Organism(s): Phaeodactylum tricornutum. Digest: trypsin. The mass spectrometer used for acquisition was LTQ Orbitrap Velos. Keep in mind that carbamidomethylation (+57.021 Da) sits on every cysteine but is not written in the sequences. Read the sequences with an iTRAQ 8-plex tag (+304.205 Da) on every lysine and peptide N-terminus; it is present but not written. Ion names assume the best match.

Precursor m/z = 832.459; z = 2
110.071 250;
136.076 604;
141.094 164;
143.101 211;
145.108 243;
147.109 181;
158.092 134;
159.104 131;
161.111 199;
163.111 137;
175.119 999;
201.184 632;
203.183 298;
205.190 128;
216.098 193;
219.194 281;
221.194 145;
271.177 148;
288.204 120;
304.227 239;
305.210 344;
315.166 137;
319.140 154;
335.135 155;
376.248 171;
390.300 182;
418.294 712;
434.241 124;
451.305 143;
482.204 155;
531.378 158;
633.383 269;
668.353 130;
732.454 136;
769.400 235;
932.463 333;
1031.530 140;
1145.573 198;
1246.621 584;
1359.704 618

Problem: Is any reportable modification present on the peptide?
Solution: No.

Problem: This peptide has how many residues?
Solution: The peptide is 11 residues long.

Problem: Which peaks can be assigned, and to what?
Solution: 136.076: immonium Y, 158.092: y1-NH3, 175.119: y1, 216.098: TN internal, 271.177: y2-NH3, 288.204: y2, 305.210: tag ion, 315.166: TNV internal, 319.140: GNF internal, 335.135: YGN internal, 390.300: a1, 418.294: b1, 434.241: y3-NH3, 482.204: YGNF internal, 633.383: b3, 732.454: b4, 769.400: y6, 932.463: y7, 1031.530: y8, 1145.573: y9, 1246.621: y10

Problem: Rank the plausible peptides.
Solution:
1. ITNVYGNFYIR: secure